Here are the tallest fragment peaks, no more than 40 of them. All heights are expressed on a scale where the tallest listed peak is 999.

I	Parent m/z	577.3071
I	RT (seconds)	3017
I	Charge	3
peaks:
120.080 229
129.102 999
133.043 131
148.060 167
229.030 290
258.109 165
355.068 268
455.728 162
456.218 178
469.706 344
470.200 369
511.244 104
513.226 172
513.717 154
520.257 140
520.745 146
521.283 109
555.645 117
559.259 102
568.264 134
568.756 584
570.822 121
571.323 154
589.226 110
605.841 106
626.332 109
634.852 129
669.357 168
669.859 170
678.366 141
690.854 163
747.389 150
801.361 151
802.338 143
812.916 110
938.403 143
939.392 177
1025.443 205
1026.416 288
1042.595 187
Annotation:
* 148.060 = y(1) +E
* 521.283 = b(10)^2+
* 570.822 = b(11)^2+ +V
* 634.852 = b(12)^2+ +Q
* 678.366 = b(13)^2+ +S
* 258.109 = y(2)-H2O
* 626.332 = b(6)-NH3
* 669.357 = b(13)-H2O^2+
* 669.859 = b(13)-NH3^2+
* 571.323 = b(11)^2+ M+1
Match: KEAASRGILDVQSVQE [very likely, 90%]
Modifications: none; Calculated monoisotopic mass: 1728.9006 Da; Precursor mass error: -0.7 ppm; Intensity explained: 18%; Protein's organism: Homo sapiens; Measured neutral mass: 1728.899 Da

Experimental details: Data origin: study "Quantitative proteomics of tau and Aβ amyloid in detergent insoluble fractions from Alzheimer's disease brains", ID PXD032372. The material is from Homo sapiens. The sample was digested using Lys-N. Instrument and fragmentation method: Orbitrap Eclipse, HCD.